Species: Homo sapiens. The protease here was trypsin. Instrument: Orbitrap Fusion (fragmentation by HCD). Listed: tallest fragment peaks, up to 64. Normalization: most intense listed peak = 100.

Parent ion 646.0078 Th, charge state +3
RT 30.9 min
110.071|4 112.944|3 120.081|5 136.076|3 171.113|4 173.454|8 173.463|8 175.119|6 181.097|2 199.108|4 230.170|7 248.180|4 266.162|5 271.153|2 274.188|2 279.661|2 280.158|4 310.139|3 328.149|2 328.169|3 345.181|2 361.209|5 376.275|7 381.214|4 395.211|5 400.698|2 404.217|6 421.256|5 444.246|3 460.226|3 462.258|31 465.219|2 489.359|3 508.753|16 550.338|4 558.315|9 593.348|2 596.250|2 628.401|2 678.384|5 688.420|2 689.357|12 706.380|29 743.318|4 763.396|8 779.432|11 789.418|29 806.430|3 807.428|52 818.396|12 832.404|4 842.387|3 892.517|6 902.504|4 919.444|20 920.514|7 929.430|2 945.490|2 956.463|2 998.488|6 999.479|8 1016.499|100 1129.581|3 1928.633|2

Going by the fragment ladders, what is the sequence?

Precursor at m/z 646.0078 and 3+, hence neutral mass 1935.002 Da.

y series read C-terminus first; origin at water plus a proton (19.018):
y1 175.119: +156.101 = R
y2 274.188: +99.069 = V
y3 421.256: +147.068 = F
y4 558.315: +137.059 = H
y5 689.357: +131.042 = M
y6 818.396: +129.039 = E
y7 919.444: +101.048 = T
y8 1016.499: +97.055 = P
y9 1129.581: +113.082 = L/I
The last y ion falls 806.43 short of MH+, which corresponds to residues not identified by this step

b series, reading in from the N-terminus, initial value a proton (1.007):
b1 361.209: +360.202 = M with the terminal +229.16
b2 462.258: +101.049 = T
b4 706.380: +244.122 = maybe F + P, or L/I + M; order not shown
b5 807.428: +101.048 = T
b6 920.514: +113.086 = L/I

Putting the steps together: (tmt)-MT[244.122]TLPTEMHFVR. This is not a full sequence. Any L could be I.

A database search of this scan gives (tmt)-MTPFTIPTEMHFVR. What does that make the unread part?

PF accounts for the 244.122 gap (calc. 244.121).
Total: 1934.995 Da calculated, 1935.002 Da from the precursor.

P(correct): 99%
Interpreted peaks:
y1 175.119
y2 274.188
y3 421.256
y4 558.315
y4++ 279.661
y5 689.357
y5++ 345.181
y6 818.396
y7 919.444
y7++ 460.226
y8 1016.499
y8++ 508.753
y9 1129.581
b1 361.209
b2 462.258
b4 706.380
b5 807.428
b6 920.514
y6-H2O++ 400.698
y8-H2O 998.488
y8-NH3 999.479
b2-H2O 444.246
b5-H2O 789.418
b6-H2O 902.504
a4 678.384
a5 779.432
a6 892.517
TP-CO internal 171.113
TP-H2O internal 181.097
TP internal 199.108
PTE-H2O internal 310.139
PTE internal 328.149
PTEMH internal 596.250
PTEMHF internal 743.318
imm. H 110.071
imm. F 120.081
cleaved tag 230.170